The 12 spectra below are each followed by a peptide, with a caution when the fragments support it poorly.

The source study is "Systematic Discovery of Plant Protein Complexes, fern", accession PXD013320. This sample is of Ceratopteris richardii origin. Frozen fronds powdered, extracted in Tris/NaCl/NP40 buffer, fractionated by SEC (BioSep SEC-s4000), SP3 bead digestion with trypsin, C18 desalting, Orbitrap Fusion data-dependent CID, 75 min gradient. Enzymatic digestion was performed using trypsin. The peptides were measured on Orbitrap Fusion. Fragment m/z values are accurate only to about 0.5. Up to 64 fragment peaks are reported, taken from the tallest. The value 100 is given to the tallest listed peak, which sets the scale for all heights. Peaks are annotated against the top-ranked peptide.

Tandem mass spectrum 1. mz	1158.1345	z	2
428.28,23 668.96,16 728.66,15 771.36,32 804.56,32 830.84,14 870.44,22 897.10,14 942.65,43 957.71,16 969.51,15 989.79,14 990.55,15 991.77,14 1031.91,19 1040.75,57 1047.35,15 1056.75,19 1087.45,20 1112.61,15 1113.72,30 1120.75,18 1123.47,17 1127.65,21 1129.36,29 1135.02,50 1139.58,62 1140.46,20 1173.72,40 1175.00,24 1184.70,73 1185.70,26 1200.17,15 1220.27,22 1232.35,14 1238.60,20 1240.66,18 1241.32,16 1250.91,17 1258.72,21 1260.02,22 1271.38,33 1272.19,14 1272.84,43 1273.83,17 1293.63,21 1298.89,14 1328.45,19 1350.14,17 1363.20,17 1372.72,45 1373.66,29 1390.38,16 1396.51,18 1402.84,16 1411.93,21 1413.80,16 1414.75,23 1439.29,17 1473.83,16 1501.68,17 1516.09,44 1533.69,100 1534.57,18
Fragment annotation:
428.28	y4
870.44	y8
969.51	y9 +V
1056.75	y10 +S
1127.65	y11 +A
1184.70	y12 +G
1372.72	y14 +TS
942.65	b8
1258.72	b12
1112.61	b10-H2O
1240.66	b12-H2O
1185.70	y12 iso1
1373.66	y14 iso1
ID: C[+57.0215]LVIEDLVTSGASVLETVAPLK isolated at M+1, probability 0.90

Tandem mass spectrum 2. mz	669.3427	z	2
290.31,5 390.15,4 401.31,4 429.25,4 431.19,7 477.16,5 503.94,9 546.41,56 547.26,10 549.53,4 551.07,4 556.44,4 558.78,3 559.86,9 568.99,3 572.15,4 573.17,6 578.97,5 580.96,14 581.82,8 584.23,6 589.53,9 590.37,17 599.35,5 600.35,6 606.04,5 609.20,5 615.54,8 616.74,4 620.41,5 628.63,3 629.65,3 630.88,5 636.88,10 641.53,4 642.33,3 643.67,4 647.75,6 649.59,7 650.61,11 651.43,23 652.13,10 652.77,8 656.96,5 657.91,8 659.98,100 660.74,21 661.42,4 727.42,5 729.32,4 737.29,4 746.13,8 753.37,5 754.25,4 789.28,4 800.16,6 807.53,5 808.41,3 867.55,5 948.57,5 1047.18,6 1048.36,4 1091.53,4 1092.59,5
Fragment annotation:
477.16	y4
590.37	y5 +I
753.37	y6 +Y
1091.53	y9 +PQL
546.41	y9^2+
584.23	b6
580.96	y10-H2O^2+
729.32	b7-H2O
659.98	parent-H2O^2+
ID: TGSPQLYINSEK isolated at M+1, probability 0.65

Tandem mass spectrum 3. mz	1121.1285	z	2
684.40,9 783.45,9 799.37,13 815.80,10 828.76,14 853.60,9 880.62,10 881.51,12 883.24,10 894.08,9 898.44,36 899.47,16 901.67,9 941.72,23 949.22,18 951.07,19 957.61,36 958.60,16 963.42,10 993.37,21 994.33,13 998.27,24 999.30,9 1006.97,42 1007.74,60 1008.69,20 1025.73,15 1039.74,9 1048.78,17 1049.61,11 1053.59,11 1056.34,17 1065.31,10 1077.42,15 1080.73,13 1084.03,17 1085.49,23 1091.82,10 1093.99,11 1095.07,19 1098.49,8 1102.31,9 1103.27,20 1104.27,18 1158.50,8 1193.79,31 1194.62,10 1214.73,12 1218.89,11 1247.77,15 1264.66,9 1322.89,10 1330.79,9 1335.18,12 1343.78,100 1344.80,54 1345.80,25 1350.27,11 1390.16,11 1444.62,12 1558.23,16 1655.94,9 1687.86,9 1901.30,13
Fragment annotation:
1048.78	y11
1343.78	y14 +PVV
1558.23	y16 +DV
1901.30	y19 +EDV
684.40	b7
799.37	b8 +D
898.44	b9 +V
1193.79	b12 +PVV
880.62	b9-H2O
899.47	b9 iso1
1049.61	y11 iso1
1194.62	b12 iso1
1344.80	y14 iso1
ID: GLAVEDVDVPVVGGHAGITILPL, probability 0.90

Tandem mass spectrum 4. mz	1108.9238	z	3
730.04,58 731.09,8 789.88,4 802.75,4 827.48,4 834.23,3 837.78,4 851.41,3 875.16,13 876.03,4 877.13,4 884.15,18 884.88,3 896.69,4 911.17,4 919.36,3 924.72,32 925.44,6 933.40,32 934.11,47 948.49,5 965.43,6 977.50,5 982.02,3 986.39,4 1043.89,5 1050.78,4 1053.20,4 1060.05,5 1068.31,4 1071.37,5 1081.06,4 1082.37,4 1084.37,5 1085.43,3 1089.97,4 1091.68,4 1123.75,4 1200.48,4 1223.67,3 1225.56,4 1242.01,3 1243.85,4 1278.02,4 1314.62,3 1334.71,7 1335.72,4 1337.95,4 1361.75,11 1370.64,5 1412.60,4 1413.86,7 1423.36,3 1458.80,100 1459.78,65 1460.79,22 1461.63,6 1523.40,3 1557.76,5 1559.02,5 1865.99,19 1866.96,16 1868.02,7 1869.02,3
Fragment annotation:
965.43	y9
1361.75	y13
1458.80	y14 +P
730.04	y14^2+
1060.05	y20^2+
884.15	b16^2+
1865.99	b17 +V
933.40	b17^2+
982.02	b18^2+ +P
948.49	y9-NH3
875.16	b16-H2O^2+
924.72	b17-H2O^2+
1459.78	y14 iso1
1866.96	b17 iso1
ID: TFTRPFSSLPASDVFLVPPISVDDVAYAAIK isolated at M+1, probability 0.90

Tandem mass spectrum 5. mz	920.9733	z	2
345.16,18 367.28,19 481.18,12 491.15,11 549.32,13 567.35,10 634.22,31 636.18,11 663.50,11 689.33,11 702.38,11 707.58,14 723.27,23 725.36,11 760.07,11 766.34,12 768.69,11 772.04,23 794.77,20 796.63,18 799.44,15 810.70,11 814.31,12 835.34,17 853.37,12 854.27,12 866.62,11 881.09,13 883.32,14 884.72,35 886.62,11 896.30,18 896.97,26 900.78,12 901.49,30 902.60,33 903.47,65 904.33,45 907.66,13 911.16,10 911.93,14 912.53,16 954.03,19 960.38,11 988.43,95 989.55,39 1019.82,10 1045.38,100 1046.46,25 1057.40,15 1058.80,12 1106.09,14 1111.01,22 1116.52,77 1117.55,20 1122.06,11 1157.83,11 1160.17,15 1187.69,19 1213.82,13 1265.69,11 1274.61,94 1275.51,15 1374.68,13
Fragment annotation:
634.22	y6
988.43	y10
1045.38	y11 +G
1116.52	y12 +A
1187.69	y13 +A
1274.61	y14 +S
766.34	y17^2+ +GTV
367.28	b4
567.35	b6 +TV
725.36	b8 +SA
796.63	b9 +A
853.37	b10 +G
549.32	b6-H2O
835.34	b10-H2O
911.93	parent-H2O^2+
989.55	y10 iso1
1046.46	y11 iso1
1117.55	y12 iso1
1275.51	y14 iso1
ID: PVIGTVSAAGPGTVGEDGTR, probability 0.90

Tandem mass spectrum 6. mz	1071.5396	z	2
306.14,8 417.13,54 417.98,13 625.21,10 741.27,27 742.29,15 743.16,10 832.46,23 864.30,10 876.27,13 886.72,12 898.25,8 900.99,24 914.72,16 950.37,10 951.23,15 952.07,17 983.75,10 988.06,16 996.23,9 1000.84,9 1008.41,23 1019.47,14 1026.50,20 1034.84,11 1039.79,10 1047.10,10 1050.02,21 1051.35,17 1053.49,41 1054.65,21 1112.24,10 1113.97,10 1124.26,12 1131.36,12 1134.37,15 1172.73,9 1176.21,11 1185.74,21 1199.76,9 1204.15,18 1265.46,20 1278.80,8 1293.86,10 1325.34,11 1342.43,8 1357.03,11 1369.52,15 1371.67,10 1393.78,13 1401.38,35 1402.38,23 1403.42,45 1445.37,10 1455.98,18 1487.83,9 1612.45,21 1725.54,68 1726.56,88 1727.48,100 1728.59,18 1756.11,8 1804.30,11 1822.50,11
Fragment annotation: no assignments
ID: unknown

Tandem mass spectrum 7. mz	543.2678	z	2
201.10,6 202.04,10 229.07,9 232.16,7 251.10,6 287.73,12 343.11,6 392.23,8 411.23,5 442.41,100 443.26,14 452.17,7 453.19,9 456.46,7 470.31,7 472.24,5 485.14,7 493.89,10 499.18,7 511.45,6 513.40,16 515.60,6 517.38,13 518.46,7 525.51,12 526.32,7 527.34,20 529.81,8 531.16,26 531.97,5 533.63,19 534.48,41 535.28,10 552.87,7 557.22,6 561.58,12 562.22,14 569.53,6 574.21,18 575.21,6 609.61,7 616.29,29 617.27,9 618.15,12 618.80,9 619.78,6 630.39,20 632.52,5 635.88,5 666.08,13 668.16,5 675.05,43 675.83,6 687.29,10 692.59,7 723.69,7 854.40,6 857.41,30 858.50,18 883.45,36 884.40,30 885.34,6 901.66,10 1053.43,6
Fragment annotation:
453.19	y3 +FMR
616.29	y4 +Y
687.29	y5 +A
883.45	y7 +PV
442.41	y7^2+
202.04	b2 +SN
452.17	b5-NH3
533.63	parent-H2O^2+
617.27	y4 iso1
ID: SNPVAYFMR isolated at M+1, probability 0.98

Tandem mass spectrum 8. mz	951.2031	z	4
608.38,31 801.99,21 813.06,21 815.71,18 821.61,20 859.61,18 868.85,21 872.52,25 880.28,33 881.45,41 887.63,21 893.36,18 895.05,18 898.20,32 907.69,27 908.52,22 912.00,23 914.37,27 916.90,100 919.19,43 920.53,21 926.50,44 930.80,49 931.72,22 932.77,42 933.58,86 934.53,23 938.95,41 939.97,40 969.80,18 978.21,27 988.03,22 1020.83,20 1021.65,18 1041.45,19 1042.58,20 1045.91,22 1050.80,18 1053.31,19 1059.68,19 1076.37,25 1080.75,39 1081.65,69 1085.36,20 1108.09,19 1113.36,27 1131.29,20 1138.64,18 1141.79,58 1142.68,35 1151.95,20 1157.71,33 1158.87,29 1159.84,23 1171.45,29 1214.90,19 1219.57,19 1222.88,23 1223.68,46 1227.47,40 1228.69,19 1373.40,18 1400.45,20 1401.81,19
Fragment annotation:
608.38	y5
1113.36	y10
898.20	y24^3+
872.52	b14^2+
1041.45	b18^2+
1085.36	b19^2+ +S
1141.79	b20^2+ +L
1373.40	b24^2+
ID: AFVDHYYTIFDTNRPGLASLYQDGSM[+15.9949]LTFEGQK isolated at M+1, probability 0.85

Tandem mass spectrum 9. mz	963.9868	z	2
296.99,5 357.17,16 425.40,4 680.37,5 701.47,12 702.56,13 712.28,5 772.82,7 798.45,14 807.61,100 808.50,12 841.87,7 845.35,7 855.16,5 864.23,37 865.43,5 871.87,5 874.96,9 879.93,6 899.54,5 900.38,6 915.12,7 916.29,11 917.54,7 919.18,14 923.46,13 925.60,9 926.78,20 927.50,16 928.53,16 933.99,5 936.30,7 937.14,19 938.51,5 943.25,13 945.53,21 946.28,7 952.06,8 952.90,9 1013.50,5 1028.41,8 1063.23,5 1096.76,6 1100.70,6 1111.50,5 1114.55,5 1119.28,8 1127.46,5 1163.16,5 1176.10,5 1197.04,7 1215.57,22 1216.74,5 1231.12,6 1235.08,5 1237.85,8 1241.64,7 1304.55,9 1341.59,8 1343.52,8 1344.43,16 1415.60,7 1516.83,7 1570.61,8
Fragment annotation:
357.17	y3 +PIK
701.47	y6 +DTQ
1114.55	y10
1215.57	y11 +T
1344.43	y12 +E
1415.60	y13 +A
1516.83	y14 +T
807.61	y15^2+ +P
864.23	y16^2+ +I
712.28	b7
1127.46	b11
1341.59	b13 +VD
1570.61	b15 +TQ
798.45	y15-H2O^2+
1028.41	a10
1216.74	y11 iso1
ID: AEIPTAETENAVDTQPIK, probability 0.99

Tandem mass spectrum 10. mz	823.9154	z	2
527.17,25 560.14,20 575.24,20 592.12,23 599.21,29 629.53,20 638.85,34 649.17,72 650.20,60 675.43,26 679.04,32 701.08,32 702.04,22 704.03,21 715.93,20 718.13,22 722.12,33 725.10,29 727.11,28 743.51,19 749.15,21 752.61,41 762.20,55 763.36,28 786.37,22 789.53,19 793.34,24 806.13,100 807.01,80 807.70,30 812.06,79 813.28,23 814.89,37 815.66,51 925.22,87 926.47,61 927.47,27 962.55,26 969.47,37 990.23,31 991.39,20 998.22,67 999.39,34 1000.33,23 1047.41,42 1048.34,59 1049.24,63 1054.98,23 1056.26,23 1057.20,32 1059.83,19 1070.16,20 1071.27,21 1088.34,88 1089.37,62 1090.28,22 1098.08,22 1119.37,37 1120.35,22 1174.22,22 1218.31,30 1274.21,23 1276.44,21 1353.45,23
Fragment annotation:
592.12	y5
649.17	y6 +G
762.20	y7 +L
925.22	y8 +Y
1088.34	y9 +Y
722.12	b6
998.22	b8 +YL
1353.45	b12
704.03	b6-H2O
814.89	parent-H2O^2+
763.36	y7 iso1
999.39	b8 iso1
1089.37	y9 iso1
ID: VGSEWYYLGQVAFK, probability 0.99

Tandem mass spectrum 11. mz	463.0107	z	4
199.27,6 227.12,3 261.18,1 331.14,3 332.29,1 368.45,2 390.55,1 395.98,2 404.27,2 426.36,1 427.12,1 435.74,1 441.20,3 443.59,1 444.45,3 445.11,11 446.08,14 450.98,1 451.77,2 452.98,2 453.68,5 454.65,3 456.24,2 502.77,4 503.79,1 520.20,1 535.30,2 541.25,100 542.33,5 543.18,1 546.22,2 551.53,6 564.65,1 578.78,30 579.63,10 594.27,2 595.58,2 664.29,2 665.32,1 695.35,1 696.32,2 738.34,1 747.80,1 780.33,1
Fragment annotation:
551.53	y9^2+
541.25	y13^3+
578.78	y14^3+ +L
227.12	b2 +LL
199.27	a2
ID: LLDYIKPTFVHIMEK isolated at M+2, probability 0.98

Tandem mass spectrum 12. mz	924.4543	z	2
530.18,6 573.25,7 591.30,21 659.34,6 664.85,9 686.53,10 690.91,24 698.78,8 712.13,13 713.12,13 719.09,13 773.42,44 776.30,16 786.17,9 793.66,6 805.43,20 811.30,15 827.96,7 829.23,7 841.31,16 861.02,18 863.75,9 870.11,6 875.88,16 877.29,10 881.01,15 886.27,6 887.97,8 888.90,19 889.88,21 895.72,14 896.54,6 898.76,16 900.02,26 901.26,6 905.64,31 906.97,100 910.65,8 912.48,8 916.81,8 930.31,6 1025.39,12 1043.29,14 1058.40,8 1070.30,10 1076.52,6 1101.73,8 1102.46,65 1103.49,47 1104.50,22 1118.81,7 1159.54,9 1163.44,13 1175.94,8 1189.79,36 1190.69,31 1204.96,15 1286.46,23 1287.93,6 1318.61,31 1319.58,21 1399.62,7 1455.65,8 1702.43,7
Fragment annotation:
805.43	y9
1102.46	y12 +PSL
1189.79	y13 +S
1318.61	y14 +E
773.42	y16^2+ +QV
881.01	y18^2+ +SQ
530.18	b5
659.34	b6 +E
930.31	b9 +SPS
1043.29	b10 +L
1286.46	b13 +N[+0.9840]GA
1399.62	y15-H2O
912.48	b9-H2O
1025.39	b10-H2O
1455.65	b15-NH3
1103.49	y12 iso1
1190.69	y13 iso1
1319.58	y14 iso1
ID: SSQQVESPSLN[+0.9840]GASVGTAK, probability 0.70